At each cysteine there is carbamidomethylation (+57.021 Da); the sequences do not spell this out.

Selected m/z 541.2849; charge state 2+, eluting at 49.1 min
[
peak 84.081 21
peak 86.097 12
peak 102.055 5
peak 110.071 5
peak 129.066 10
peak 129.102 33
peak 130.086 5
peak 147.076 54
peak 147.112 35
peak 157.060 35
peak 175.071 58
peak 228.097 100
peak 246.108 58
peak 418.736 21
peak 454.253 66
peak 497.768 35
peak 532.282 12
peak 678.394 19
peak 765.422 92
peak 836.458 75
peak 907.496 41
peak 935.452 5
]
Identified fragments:
m/z 147.11: y1
m/z 678.39: y5
m/z 765.42: y6
m/z 836.46: y7
m/z 418.74: y7²⁺
m/z 907.50: y8
m/z 454.25: y8²⁺
m/z 497.77: y9²⁺
m/z 175.07: b2
m/z 246.11: b3
m/z 935.45: b9
m/z 129.10: y1-H2O
m/z 130.09: y1-NH3
m/z 157.06: b2-H2O
m/z 228.10: b3-H2O
m/z 147.08: a2
m/z 532.28: precursor-H2O²⁺
m/z 84.08: immonium K-NH3
m/z 102.06: immonium E
Likeliest peptide: SSAASFRVEK [secure, 99%]
Molecular formula: C46H76N14O16
Monoisotopic mass: 1080.5564 Da
Error: -1.0 ppm
Bonds covered: 6 of 9
Organism: Pseudomonas putida
Order taken from the database: F6-E9

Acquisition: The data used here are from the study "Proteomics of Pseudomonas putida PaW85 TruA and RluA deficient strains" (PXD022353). Sample source (organism): Pseudomonas putida KT2440. The sample: strain: PaW85 (KT2440 isogenic); material: whole cells; genotype: wild type; medium: M9 glucose + casamino acids; time: mid-log phase. enzyme=trypsin. Tandem mass spectra were obtained on LTQ Orbitrap XL.